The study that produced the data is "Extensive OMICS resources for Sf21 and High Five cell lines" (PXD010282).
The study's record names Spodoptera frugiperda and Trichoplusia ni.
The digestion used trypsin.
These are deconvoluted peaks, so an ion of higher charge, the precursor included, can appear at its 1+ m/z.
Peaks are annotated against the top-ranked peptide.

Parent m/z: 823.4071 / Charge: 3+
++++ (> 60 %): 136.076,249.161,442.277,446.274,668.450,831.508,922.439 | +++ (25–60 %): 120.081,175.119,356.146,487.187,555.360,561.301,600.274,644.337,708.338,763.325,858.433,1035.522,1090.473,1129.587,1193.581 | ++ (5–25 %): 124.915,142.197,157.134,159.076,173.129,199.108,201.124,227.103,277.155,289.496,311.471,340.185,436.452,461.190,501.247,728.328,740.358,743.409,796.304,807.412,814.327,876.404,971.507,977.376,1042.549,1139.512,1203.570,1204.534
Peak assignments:
y1 +R 175.119
y4 +SIA 446.274
y5 +N(+0.98) 561.301
y6 +M(+15.99) 708.338
y7 +V 807.412
y8 +D 922.439
y9 +I 1035.522
y11 +SA 1193.581
b2 +IY 277.155
b6 763.325
b7 +I 876.404
y6-CH4SO 644.337
y7-CH4SO 743.409
y8-CH4SO 858.433
y10-CH4SO 1042.549
y11-CH4SO 1129.587
a2 249.161
int TG 159.076
int IS-CO 173.129
int PE-CO 199.108
int IS 201.124
int PE 227.103
int PEE 356.146
int PEEM 487.187
int PEEMI 600.274
int PEEMIQ 728.328
imm Y 136.076
Suggested sequence: IYPEEMIQTGISAIDVM(+15.99)N(+0.98)SIAR, confident, 99%
Elemental formula: C106H174N26O37S2; Monoisotopic mass: 2467.1975 Da; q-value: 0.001; Neutral mass: 2467.199 Da; Residues whose order the peaks leave open: I1-Y2, P3-M6, Q8-I11, S12-A13, S19-A21